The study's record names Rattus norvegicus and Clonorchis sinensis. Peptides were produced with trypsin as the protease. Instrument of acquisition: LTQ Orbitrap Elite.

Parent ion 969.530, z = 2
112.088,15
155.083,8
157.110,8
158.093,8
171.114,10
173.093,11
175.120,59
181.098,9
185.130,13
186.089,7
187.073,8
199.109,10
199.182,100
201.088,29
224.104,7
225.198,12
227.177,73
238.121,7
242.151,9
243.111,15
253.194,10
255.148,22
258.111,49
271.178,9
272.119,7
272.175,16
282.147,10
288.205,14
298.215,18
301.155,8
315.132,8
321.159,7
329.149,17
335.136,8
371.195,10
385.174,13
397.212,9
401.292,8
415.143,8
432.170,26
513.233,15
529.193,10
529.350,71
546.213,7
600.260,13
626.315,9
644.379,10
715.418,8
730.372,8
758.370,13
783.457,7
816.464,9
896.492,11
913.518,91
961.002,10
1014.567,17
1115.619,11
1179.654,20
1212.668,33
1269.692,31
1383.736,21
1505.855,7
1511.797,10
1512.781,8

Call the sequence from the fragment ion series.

The neutral mass is 1937.045 Da for the 2+ precursor at m/z 969.530.

y ladder as read from the C-terminus, with water plus a proton (19.018) as the base:
y1 175.120: +156.102 = R
y2 288.205: +113.085 = L/I
y3 401.292: +113.087 = L/I
y4 529.350: +128.058 = Q
y5 644.379: +115.029 = D
y6 715.418: +71.039 = A
y7 816.464: +101.046 = T
y8 913.518: +97.054 = P
y9 1014.567: +101.049 = T
y10 1115.619: +101.052 = T
y11 1212.668: +97.049 = P
y12 1269.692: +57.024 = G
y13 1383.736: +114.044 = N
y 1511.797: +128.061 = a mass that would fit Q, or A + G
From the end of the y ladder to the whole peptide (MH+): 426.26 = residues left unassigned

b ladder (N-terminus first), start = proton (1.007):
b2 227.177: +226.170 = a gap consistent with L/I + L/I
b3 298.215: +71.038 = A

Across the two ladders, b 298.215 to the complement of y 1511.797: 129.05 = E

These singly charged ions give only part of the sequence: <gap 226.170>AE<gap 128.061>NGPTTPTADQLLR. L is written for L/I.

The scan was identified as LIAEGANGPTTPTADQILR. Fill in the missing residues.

226.170: LI, 226.168 by calculation
128.061: GA, 128.059 by calculation
The whole peptide comes to 1937.022 Da, against 1937.045 measured.

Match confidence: 99%
Peak annotations:
ion	m/z
a2	199.18
y8	913.52
b2	227.18
y4	529.35
y1	175.12
internal AEG	258.11
y11	1212.67
y12	1269.69
internal AE	201.09
y13	1383.74
b3	298.22
y9	1014.57
internal AEGA	329.15
internal PTADQ	513.23
internal GAN	243.11
immonium R-NH3	112.09
y2	288.21
internal PTAD	385.17
internal IA	185.13
y10	1115.62
y8-NH3	896.49
internal TA	173.09
y15	1511.80
internal PT-CO	171.11
internal PT	199.11
y5	644.38
internal IAEG	371.20
internal PT-H2O	181.10
internal QI	242.15
internal PTTP	397.21
y7	816.46
y2-NH3	271.18
y3	401.29
y1-NH3	158.09
internal EG	187.07
internal GP	155.08
y1-H2O	157.11
y6	715.42
internal ADQ	315.13
internal AN	186.09
Likely interfering peptide: RC[+57.0215]DNVIPAVEGIGGQVPR/2 at m/z 969.01, with y2 272.18, b3 432.17, b4 546.21, b6 758.37, y8 783.46, y12 1179.65, y15 1505.86